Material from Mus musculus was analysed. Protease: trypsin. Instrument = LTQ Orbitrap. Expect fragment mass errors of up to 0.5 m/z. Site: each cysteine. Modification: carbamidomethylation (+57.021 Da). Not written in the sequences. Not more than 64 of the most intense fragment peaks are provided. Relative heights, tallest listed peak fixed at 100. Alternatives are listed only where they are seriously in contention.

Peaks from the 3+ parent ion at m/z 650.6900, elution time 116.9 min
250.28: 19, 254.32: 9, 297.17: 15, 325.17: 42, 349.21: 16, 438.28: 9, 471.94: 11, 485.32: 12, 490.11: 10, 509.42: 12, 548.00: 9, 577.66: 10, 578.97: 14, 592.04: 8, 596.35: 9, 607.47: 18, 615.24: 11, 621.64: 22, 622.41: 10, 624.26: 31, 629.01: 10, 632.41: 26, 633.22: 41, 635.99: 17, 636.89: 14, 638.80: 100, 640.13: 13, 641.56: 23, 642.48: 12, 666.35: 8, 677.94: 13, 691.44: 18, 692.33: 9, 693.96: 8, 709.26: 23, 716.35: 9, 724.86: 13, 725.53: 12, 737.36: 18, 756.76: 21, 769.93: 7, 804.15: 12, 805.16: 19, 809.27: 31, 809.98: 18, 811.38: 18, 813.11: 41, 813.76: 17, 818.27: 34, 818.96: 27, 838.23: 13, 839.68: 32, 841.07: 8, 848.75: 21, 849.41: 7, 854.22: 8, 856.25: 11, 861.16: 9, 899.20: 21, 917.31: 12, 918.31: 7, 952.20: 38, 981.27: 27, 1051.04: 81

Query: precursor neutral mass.
The value is 1949.048 Da, the product of (m/z − 1.00728) and 3.

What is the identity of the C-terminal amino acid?
K (lysine).

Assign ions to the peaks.
y3 +ATK[Label:13C(6)] 325.17; y4 +I 438.28; y6 +DA 624.26; y7 +I 737.36; y10(2+) +IDE 548.00; y12(2+) +IF 677.94; y14(2+) +AI 769.93; y15(2+) +P 818.27; y16(2+) +A 854.22; b6 596.35; b7 +I 709.26; b9(2+) +FI 485.32; b11(2+) +DE 607.47; b14(2+) +IDA 756.76; b15(2+) +I 813.11

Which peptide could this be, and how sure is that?
ENAPAIIFIDEIDAIATK[Label:13C(6)]
Estimated probability: 0.99